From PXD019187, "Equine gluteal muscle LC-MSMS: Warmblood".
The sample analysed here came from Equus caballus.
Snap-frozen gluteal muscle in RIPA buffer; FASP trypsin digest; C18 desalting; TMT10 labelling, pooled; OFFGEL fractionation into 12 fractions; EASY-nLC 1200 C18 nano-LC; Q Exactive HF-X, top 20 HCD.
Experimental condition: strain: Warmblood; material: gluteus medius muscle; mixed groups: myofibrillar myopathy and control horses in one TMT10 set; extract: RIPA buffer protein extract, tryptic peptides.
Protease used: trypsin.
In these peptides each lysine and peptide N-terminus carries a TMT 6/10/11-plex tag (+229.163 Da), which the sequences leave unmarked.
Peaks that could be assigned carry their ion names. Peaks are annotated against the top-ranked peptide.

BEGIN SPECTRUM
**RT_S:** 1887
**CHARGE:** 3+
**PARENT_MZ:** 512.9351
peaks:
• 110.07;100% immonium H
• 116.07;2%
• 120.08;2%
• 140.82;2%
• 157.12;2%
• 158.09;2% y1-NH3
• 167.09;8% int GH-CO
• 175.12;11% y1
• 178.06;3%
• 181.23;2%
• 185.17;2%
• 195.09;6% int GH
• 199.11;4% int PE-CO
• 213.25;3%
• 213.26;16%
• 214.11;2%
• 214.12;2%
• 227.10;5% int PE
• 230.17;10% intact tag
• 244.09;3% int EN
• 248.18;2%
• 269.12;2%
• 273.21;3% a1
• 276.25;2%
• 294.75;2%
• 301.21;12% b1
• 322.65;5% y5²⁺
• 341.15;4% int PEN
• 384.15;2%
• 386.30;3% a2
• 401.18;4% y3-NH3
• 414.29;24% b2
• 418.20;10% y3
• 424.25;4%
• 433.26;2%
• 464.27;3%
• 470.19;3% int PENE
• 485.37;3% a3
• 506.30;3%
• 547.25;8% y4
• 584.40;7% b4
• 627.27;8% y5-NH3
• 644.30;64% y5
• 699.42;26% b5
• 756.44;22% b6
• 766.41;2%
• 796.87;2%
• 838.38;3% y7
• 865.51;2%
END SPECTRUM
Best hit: ALVADGHPENER
Confidence: 99%
Precursor mass error: -3.9 ppm
Cleavages seen: 9 of 11
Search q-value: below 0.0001
Source protein: Spectrin beta chain (SPTBN1, F6UM00)
Species: Equus caballus